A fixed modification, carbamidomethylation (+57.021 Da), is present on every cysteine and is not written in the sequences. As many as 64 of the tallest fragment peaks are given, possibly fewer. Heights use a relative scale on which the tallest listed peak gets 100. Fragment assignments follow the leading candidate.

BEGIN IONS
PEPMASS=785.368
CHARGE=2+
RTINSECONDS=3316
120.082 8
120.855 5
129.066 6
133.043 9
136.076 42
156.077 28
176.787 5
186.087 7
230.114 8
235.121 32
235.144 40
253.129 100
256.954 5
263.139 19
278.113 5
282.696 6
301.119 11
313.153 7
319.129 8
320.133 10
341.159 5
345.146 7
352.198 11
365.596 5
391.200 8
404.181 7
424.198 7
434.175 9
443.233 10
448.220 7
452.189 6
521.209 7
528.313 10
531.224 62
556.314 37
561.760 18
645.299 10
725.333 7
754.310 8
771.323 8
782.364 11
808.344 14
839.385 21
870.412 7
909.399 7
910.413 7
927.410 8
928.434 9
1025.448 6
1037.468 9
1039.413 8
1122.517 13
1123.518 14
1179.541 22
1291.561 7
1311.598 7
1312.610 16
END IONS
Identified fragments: 156.077 y1 +H, 253.129 y2 +P, 352.198 y3 +V, 725.333 y7, 782.364 y8 +G, 839.385 y9 +G, 1122.517 y11 +PW, 561.760 y11++, 1179.541 y12 +G, 263.139 b2 +YV, 391.200 b3 +Q, 448.220 b4 +G, 235.121 y2-H2O, 235.144 a2, 186.087 internal QG, 341.159 internal GPW, 136.076 Y immonium, 1123.518 y11 M+1
ID: YVQGPWGGGNAMVPH (0.99)
Calculated monoisotopic mass: 1568.7194 Da
Bonds covered: 9 of 14
Protein: Formate dehydrogenase (AO090701000046, Q2U9F8)
Position in protein: 293-307
Organism: Aspergillus oryzae
Precursor neutral mass: 1568.721 Da
Stretches of unproven order: Y1-V2, P5-W6, G9-M12

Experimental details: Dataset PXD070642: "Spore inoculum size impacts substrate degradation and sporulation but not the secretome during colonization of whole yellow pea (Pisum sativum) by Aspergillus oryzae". The study's record names Lathyrus oleraceus and Aspergillus oryzae RIB40. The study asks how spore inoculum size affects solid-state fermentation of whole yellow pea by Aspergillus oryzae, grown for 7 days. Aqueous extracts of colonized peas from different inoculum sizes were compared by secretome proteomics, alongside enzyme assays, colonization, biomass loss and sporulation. Conditions of this sample: material: aqueous extract of colonized pea; time: 7 days; medium: whole yellow pea (solid-state fermentation). Cleaved with trypsin. The spectra were recorded on Orbitrap Exploris 480.